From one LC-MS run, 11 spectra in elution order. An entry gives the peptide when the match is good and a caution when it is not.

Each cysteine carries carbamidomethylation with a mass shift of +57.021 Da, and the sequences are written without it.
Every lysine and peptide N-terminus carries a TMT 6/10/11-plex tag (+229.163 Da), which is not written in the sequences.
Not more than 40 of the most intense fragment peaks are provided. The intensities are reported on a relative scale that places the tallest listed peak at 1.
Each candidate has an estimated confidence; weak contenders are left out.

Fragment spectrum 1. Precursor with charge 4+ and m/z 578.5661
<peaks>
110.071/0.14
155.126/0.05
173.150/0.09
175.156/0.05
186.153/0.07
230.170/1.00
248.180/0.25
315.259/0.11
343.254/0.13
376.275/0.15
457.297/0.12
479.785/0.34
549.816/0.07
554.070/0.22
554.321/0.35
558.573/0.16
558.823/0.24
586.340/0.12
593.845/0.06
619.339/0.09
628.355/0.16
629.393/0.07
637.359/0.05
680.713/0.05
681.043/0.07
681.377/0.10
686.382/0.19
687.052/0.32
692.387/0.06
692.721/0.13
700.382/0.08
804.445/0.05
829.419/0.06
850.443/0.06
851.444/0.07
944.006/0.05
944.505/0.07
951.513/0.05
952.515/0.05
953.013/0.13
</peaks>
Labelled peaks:
- 376.275: y_1 +K
- 479.785: y_6²⁺
- 343.254: b_1 +I
- 457.297: b_2 +N
- 586.340: b_3 +E
- 700.382: b_4 +N
- 829.419: b_5 +E
- 593.845: b_6²⁺ +K
- 629.393: y_3-NH3
- 628.355: b_7-H3PO4²⁺
- 315.259: a_1
- 554.070: p-H3PO4⁴⁺
- 230.170: intact tag
- 554.321: p-H3PO4⁴⁺ isotope
Top candidate: INENEKS(+79.97)PSQNRK
Match confidence: 0.98
Modified residues: phosphorylation on S7
Monoisotopic mass: 2310.2302 Da
Explained intensity: 52%
Precursor neutral mass: 2310.235 Da

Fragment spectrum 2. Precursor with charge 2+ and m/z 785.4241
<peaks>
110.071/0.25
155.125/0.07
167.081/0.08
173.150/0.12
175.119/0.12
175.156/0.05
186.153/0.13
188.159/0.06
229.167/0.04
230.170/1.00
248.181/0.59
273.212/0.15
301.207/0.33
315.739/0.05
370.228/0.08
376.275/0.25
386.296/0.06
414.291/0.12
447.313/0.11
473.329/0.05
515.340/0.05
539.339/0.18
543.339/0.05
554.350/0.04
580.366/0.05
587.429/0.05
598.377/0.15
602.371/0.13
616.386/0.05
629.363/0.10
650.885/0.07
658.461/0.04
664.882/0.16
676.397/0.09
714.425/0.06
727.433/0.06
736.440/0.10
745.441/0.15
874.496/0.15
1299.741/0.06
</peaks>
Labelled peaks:
- 376.275: y_1 +K
- 539.339: y_2 +Y
- 676.397: y_3 +H
- 874.496: y_5 +PT
- 301.207: b_1 +A
- 414.291: b_2 +L
- 515.340: b_3 +T
- 598.377: b_4-H3PO4
- 273.212: a_1
- 386.296: a_2
- 736.440: p-H3PO4²⁺
- 110.071: immonium H
- 230.170: intact tag
Top candidate: ALTT(+79.97)PTHYK
Match confidence: 0.95
Modified residues: phosphorylation on T4
Monoisotopic mass: 1568.8369 Da
Explained intensity: 52%
Precursor neutral mass: 1568.834 Da

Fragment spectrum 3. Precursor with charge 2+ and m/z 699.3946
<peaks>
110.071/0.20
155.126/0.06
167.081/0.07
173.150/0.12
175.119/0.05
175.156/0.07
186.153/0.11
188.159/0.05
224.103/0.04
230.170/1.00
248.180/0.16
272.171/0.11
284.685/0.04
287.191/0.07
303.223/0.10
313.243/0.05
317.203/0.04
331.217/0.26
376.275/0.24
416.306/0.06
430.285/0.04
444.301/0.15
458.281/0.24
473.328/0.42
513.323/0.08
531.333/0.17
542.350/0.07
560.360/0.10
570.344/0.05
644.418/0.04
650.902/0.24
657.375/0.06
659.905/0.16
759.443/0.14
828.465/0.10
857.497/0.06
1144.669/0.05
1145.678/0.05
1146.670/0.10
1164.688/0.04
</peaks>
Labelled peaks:
- 376.275: y_1 +K
- 473.328: y_2 +P
- 331.217: b_1 +T
- 444.301: b_2 +I
- 531.333: b_3 +S
- 644.418: b_4 +I
- 542.350: y_3-H3PO4
- 513.323: b_3-H2O
- 303.223: a_1
- 416.306: a_2
- 230.170: intact tag
Top candidate: TISINS(+79.97)PK
Match confidence: 0.95
Modified residues: phosphorylation on S6
Monoisotopic mass: 1396.7733 Da
Explained intensity: 50%
Precursor neutral mass: 1396.775 Da

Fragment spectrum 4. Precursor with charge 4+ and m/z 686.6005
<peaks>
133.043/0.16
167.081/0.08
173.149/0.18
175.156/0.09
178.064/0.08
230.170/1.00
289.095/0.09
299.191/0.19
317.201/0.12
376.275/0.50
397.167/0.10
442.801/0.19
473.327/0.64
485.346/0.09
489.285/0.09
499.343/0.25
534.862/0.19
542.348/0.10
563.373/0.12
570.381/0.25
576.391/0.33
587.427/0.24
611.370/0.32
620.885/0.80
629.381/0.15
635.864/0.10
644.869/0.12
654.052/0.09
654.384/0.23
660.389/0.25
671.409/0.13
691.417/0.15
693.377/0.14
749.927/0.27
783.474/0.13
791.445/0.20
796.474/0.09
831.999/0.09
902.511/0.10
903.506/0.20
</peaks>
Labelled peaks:
- 376.275: y_1 +K
- 473.327: y_2 +P
- 587.427: b_1 +K
- 442.801: b_4²⁺ +PLS
- 499.343: b_5²⁺ +L
- 534.862: b_6²⁺ +A
- 563.373: b_7²⁺ +G
- 620.885: b_8²⁺ +D
- 749.927: b_10²⁺ +EE
- 542.348: y_3-H3PO4
- 629.381: y_4-H3PO4
- 791.445: b_11-H2O²⁺
- 289.095: internal CQ
- 133.043: immonium C(cam)
- 230.170: intact tag
Top candidate: KPLSLAGDEETECQSS(+79.97)PK
Match confidence: 0.90
Other possibilities: KPLSLAGDEETECQS(+79.97)SPK, 0.05
Positional isomers that this scan does not fully resolve.
Modified residues: phosphorylation on S16
Monoisotopic mass: 2742.3756 Da
Explained intensity: 57%
Precursor neutral mass: 2742.373 Da

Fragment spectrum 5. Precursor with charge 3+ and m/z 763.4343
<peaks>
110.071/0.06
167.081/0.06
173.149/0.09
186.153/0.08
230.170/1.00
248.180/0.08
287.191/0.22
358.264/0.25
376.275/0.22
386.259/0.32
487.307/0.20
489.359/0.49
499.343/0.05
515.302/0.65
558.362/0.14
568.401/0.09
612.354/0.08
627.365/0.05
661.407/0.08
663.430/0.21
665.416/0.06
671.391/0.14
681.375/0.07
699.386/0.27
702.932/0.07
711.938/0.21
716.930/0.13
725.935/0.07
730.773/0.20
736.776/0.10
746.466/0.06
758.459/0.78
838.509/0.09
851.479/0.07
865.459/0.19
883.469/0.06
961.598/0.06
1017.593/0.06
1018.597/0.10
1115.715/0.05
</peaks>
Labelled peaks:
- 376.275: y_1 +K
- 489.359: y_2 +I
- 661.407: y_4 +GD
- 758.459: y_5 +P
- 1115.715: y_6 +K
- 558.362: y_6²⁺
- 663.430: y_8²⁺ +PI
- 287.191: b_1 +G
- 386.259: b_2 +V
- 515.302: b_3 +E
- 612.354: b_4 +P
- 699.386: b_5 +S
- 746.466: y_10-H3PO4²⁺
- 838.509: y_12-H3PO4²⁺
- 681.375: b_5-H2O
- 865.459: b_7-H3PO4
- 716.930: b_10-H3PO4²⁺
- 851.479: b_13-H3PO4²⁺
- 358.264: a_2
- 487.307: a_3
- 671.391: a_5
- 730.773: p-H3PO4³⁺
- 568.401: internal PIK
- 627.365: internal KPGD
- 230.170: intact tag
Top candidate: GVEPSPS(+79.97)PIKPGDIK
Match confidence: 0.99
Modified residues: phosphorylation on S7
Monoisotopic mass: 2287.2797 Da
Explained intensity: 84%
Precursor neutral mass: 2287.281 Da

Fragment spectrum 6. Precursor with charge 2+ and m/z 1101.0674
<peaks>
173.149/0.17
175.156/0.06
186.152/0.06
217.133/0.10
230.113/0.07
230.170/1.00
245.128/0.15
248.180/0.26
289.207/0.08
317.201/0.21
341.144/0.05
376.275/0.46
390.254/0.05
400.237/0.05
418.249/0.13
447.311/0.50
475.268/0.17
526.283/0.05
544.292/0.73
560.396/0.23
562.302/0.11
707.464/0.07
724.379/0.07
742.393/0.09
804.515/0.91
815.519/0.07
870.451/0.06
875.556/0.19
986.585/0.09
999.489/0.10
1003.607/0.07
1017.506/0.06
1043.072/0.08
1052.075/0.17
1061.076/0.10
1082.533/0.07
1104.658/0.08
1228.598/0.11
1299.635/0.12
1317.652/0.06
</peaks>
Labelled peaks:
- 376.275: y_1 +K
- 447.311: y_2 +A
- 560.396: y_3 +I
- 707.464: y_4 +F
- 804.515: y_5 +P
- 875.556: y_6 +A
- 1003.607: y_7 +Q
- 1104.658: y_8 +T
- 317.201: b_1 +S
- 418.249: b_2 +T
- 475.268: b_3 +G
- 562.302: b_4 +S
- 986.585: y_7-NH3
- 400.237: b_2-H2O
- 544.292: b_4-H2O
- 742.393: b_6-H3PO4
- 870.451: b_7-H3PO4
- 999.489: b_8-H3PO4
- 1228.598: b_10-H3PO4
- 1299.635: b_11-H3PO4
- 289.207: a_1
- 390.254: a_2
- 1052.075: p-H3PO4²⁺
- 217.133: internal PF-CO
- 230.113: internal TQ
- 245.128: internal PF
- 230.170: intact tag
Top candidate: STGSPT(+79.97)QETQAPFIAK
Match confidence: 0.60
Other possibilities: STGS(+79.97)PTQETQAPFIAK, 0.35
Positional isomers that this scan does not fully resolve.
Precursor neutral mass: 2200.120 Da

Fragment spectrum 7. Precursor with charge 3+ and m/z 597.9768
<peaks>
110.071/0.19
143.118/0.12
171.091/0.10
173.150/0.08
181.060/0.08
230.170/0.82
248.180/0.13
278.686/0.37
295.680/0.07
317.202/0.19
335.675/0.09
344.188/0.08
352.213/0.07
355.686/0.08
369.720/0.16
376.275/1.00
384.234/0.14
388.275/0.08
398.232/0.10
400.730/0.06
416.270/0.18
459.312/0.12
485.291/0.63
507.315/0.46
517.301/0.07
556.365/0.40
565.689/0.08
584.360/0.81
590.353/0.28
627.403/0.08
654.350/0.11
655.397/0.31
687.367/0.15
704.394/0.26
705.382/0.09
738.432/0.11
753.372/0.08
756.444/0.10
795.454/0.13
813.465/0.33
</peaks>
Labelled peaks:
- 376.275: y_1 +K
- 507.315: y_2 +M
- 654.350: y_3 +M(+15.99)
- 317.202: b_1 +S
- 416.270: b_2 +V
- 753.372: b_5 +S(+79.97)VA
- 590.353: y_3-CH4SO
- 704.394: y_4-CH4SO
- 485.291: b_3-H3PO4
- 584.360: b_4-H3PO4
- 655.397: b_5-H3PO4
- 756.444: b_6-H3PO4
- 813.465: b_7-H3PO4
- 388.275: a_2
- 230.170: intact tag
Top candidate: SVS(+79.97)VATGLNM(+15.99)MK
Match confidence: 0.99
Modified residues: phosphorylation on S3 and oxidation on M10
Monoisotopic mass: 1790.9077 Da
Explained intensity: 64%
Precursor neutral mass: 1790.909 Da

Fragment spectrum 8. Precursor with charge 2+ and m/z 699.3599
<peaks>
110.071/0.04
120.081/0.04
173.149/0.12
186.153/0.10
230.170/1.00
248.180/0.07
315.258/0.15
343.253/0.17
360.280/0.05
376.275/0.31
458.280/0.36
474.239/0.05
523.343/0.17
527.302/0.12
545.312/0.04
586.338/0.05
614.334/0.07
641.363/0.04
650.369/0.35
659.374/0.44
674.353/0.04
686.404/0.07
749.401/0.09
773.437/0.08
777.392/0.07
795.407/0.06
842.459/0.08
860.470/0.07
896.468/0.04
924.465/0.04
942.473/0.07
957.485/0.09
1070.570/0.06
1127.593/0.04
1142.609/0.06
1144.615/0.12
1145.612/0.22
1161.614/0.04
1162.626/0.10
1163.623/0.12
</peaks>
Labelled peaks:
- 376.275: y_1 +K
- 523.343: y_2 +F
- 686.404: y_3 +Y
- 773.437: y_4 +S
- 343.253: b_1 +L
- 458.280: b_2 +D
- 842.459: y_5-H3PO4
- 957.485: y_6-H3PO4
- 527.302: b_3-H3PO4
- 614.334: b_4-H3PO4
- 777.392: b_5-H3PO4
- 924.465: b_6-H3PO4
- 315.258: a_1
- 650.369: p-H3PO4²⁺
- 120.081: immonium F
- 230.170: intact tag
Top candidate: LDS(+79.97)SYFK
Match confidence: 0.75
Other possibilities: LDSS(+79.97)YFK, 0.25
Positional isomers that this scan does not fully resolve.
Precursor neutral mass: 1396.705 Da

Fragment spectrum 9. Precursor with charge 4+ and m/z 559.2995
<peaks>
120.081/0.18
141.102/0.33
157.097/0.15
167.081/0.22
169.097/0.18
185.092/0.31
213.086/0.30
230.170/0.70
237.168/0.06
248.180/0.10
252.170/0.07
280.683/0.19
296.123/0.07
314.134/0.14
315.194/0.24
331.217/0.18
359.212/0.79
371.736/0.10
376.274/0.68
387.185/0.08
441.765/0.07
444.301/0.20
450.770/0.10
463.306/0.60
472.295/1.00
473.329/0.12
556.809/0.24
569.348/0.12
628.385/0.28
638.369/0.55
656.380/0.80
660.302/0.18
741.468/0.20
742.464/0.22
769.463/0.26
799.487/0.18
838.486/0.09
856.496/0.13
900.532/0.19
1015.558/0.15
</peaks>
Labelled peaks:
- 376.274: y_1 +K
- 463.306: y_2 +S
- 280.683: y_3²⁺ +P
- 359.212: b_1 +E
- 472.295: b_2 +L
- 569.348: b_3 +P
- 656.380: b_4 +S
- 769.463: b_5 +L
- 856.496: b_6 +S
- 315.194: y_4-H3PO4²⁺
- 742.464: y_5-H3PO4
- 371.736: y_5-H3PO4²⁺
- 799.487: y_6-H3PO4
- 900.532: y_7-H3PO4
- 450.770: y_7-H3PO4²⁺
- 1015.558: y_8-H3PO4
- 556.809: y_9-H3PO4²⁺
- 638.369: b_4-H2O
- 838.486: b_6-H2O
- 331.217: a_1
- 444.301: a_2
- 628.385: a_4
- 741.468: a_5
- 141.102: internal PA-CO
- 157.097: internal PS-CO
- 167.081: internal PS-H2O
- 169.097: internal PA
- 185.092: internal PS
- 213.086: internal PD
- 296.123: internal PDT-H2O
- 314.134: internal PDT
- 387.185: internal DTGL
- 230.170: intact tag
Top candidate: ELPSLSPAPDTGLS(+79.97)PSK
Match confidence: 0.99
Modified residues: phosphorylation on S14
Monoisotopic mass: 2233.1649 Da
Explained intensity: 93%
Precursor neutral mass: 2233.169 Da

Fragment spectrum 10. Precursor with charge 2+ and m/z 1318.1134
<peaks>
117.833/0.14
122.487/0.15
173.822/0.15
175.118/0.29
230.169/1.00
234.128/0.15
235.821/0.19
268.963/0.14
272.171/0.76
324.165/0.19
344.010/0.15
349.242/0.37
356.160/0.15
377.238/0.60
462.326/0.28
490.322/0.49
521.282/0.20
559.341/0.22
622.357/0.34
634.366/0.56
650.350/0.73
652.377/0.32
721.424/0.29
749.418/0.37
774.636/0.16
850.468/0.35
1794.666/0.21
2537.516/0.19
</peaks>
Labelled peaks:
- 175.118: y_1 +R
- 272.171: y_2 +P
- 377.238: b_1 +F
- 490.322: b_2 +I
- 650.350: b_3 +C
- 749.418: b_4 +V
- 850.468: b_5 +T
- 349.242: a_1
- 462.326: a_2
- 622.357: a_3
- 721.424: a_4
- 230.169: intact tag
Top candidate: FICVTPTTCSNTIDLPM(+15.99)S(+79.97)PR
Match confidence: 0.80
Precursor neutral mass: 2634.212 Da

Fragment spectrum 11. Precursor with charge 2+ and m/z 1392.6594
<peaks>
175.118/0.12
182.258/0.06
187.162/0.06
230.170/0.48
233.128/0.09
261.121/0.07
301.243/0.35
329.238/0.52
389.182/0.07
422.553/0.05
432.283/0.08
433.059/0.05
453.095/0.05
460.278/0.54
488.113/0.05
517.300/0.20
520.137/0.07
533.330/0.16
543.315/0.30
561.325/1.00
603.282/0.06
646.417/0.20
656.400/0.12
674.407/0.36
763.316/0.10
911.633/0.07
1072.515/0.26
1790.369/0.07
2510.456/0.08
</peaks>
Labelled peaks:
- 175.118: y_1 +R
- 603.282: y_6
- 763.316: y_7 +C
- 1072.515: y_10 +PVI
- 329.238: b_1 +V
- 460.278: b_2 +M
- 561.325: b_3 +T
- 674.407: b_4 +I
- 543.315: b_3-H2O
- 656.400: b_4-H2O
- 301.243: a_1
- 432.283: a_2
- 533.330: a_3
- 646.417: a_4
- 233.128: internal PY-CO
- 261.121: internal PY
- 389.182: internal PYQ
- 230.170: intact tag
Top candidate: VMTIPYQPMPASS(+79.97)PVICAGGQDR
Match confidence: 0.65
Other possibilities: VMTIPYQPMPAS(+79.97)SPVICAGGQDR, 0.15; VMTIPY(+79.97)QPMPASSPVICAGGQDR, 0.10
Positional isomers that this scan does not fully resolve.
Precursor neutral mass: 2783.304 Da

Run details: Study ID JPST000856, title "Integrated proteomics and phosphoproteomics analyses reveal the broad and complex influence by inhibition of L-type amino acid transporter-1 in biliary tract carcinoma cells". The sample originates from Homo sapiens. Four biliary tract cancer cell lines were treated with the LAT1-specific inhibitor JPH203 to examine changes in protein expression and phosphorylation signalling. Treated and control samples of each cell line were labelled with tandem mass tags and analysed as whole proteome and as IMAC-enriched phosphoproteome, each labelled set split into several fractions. The sample: strain: HuCCT1; material: biliary tract cancer cells; extract: IMAC phosphopeptide enrichment. Digestion was done with trypsin. Data were collected on Q Exactive.